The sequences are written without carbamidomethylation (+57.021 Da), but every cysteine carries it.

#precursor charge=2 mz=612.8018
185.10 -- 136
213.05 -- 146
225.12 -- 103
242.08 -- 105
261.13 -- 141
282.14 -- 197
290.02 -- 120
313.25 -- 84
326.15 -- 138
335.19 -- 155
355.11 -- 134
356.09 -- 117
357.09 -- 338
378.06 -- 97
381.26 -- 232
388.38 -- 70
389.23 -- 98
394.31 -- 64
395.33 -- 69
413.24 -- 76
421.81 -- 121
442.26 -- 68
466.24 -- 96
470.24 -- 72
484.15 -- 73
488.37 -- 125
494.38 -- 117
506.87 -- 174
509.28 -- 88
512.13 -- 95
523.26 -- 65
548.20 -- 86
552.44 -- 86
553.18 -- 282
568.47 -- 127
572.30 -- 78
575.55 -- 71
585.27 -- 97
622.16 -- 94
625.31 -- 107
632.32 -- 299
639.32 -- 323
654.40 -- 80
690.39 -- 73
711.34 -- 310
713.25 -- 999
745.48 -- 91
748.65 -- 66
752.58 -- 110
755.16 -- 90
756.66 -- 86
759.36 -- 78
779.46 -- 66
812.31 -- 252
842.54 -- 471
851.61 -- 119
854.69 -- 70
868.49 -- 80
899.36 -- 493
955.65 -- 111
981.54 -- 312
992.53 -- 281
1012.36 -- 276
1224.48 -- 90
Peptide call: LVISVCSMCR
P(correct): 99%
Molecular formula: C49H89N15O15S3 | Theoretical neutral mass: 1223.5825 Da | Mass error: +5.4 ppm | Bond coverage: 7 of 9 | From protein: Serine/threonine-protein phosphatase (CGC20_24540, A0A3S5H5F8) | Position in protein: 305-314 | Species: Leishmania donovani | Measured neutral mass: 1223.589 Da | Residues whose order the peaks leave open: L1-V2, C9-R10
Annotation: 185.10 a2, 213.05 b2, 326.15 b3, 335.19 y2, 357.09 y5²⁺, 395.33 b4-H2O, 413.24 b4, 466.24 y3, 494.38 b5-H2O, 506.87 y8²⁺, 553.18 y4, 654.40 b6-H2O, 713.25 y5, 759.36 b7, 812.31 y6, 899.36 y7, 1012.36 y8

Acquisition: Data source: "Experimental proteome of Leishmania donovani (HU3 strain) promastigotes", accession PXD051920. The sample was obtained from Leishmania donovani. Deep proteome profiling of Leishmania donovani HU3 promastigotes used for proteogenomic re-annotation of the genome, including new protein-coding genes, N-terminal extensions and post-translational modifications. A single cultured sample was digested by different procedures (S-Trap or in-gel, trypsin or chymotrypsin) and analysed by LC-MS/MS; there are no experimental groups. The sample: strain: HU3; material: promastigote cells; time: mid-logarithmic growth phase; medium: RPMI with 10% fetal bovine serum and hemin. Proteolysis was carried out with trypsin. The mass spectrometer was LTQ Orbitrap Velos. Fragments were measured at unit resolution, so match them within 0.5 m/z.